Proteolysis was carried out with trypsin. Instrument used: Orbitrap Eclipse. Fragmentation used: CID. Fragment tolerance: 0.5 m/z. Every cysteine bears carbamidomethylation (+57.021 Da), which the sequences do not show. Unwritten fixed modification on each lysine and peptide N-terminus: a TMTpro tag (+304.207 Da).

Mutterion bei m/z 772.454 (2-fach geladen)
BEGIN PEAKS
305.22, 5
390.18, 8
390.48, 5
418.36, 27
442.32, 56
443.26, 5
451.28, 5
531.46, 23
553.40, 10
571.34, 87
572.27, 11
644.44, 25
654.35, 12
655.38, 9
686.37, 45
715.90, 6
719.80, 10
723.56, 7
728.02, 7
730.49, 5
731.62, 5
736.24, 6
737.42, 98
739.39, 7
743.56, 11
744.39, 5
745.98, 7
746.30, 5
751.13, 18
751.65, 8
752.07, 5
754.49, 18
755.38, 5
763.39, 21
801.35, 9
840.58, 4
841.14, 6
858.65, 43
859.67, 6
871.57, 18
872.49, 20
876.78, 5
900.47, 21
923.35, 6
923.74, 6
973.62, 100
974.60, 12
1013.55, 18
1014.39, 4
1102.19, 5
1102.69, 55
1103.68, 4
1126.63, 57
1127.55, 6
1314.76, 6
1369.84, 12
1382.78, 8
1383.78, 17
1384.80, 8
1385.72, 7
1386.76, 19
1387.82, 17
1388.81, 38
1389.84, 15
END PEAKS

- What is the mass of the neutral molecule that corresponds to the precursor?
  Neutral mass: 1542.893 Da; formula: (m/z − 1.00728) × 2.

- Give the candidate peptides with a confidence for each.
  ILIVDDEPAVR [99%]

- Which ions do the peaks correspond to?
  418.36 is b1, 442.32 is y4, 443.26 is y4 13C, 531.46 is b2, 553.40 is y5-H2O, 571.34 is y5, 572.27 is y5 13C, 644.44 is b3, 686.37 is y6, 743.56 is b4, 744.39 is b4 13C, 763.39 is precursor-H2O²⁺, 801.35 is y7, 840.58 is b5-H2O, 858.65 is b5, 859.67 is b5 13C, 900.47 is y8, 973.62 is b6, 974.60 is b6 13C, 1013.55 is y9, 1014.39 is y9 13C, 1102.69 is b7, 1103.68 is b7 13C, 1126.63 is y10, 1127.55 is y10 13C, 1369.84 is b10

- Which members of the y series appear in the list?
  y4, y5, y6, y7, y8, y9 and y10.

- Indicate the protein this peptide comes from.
  Two-component system response regulator (KY5_3797, A0A291QBI1), residues 17 to 27; it is shared, with other genes numbering 1.

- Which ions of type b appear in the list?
  b1, b2, b3, b4, b5, b6, b7 and b10.

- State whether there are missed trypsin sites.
  None.